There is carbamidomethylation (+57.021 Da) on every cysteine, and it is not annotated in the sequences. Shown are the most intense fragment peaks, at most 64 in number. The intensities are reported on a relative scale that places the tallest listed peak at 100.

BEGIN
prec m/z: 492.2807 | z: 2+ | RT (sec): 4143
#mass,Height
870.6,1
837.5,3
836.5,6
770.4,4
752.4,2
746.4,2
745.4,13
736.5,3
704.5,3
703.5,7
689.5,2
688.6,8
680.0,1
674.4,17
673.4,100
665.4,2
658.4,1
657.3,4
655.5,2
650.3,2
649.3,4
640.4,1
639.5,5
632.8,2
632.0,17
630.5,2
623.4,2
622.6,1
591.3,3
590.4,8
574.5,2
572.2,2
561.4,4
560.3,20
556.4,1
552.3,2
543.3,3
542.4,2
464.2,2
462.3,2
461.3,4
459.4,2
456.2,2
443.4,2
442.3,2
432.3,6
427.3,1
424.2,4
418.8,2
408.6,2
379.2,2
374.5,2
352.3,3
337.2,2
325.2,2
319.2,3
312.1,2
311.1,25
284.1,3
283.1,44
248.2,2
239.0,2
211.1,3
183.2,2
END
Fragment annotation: 248.2 = y2, 319.2 = y3, 432.3 = y4, 560.3 = y5, 673.4 = y6, 836.5 = y7, 311.1 = b2, 424.2 = b3, 665.4 = b5, 736.5 = b6, 837.5 = b7, 542.4 = y5-H2O, 543.3 = y5-NH3, 655.5 = y6-H2O, 283.1 = a2, 561.4 = y5 iso1, 674.4 = y6 iso1
ID: FYIQLATK
Confidence in the match: very strong, 99%
Alternative assignments: none
Molecular formula: C48H74N10O12
Mass error: -2.0 ppm
Cleavages seen: 7 of 7
Source protein: PDxFFG protein (mhp165, Q601N7)
Precursor neutral mass: 982.547 Da

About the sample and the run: The study covers Mesomycoplasma hyopneumoniae 232 and Mycoplasma feriruminatoris. The sample: strain: 232; material: cells; medium: Hayflick medium without glucose with 0.5% sodium pyruvate; time: 48 h growth. Digest: trypsin. MS instrument: LTQ Orbitrap Velos | fragmentation: CID. Expect fragment mass errors of up to 0.5 m/z.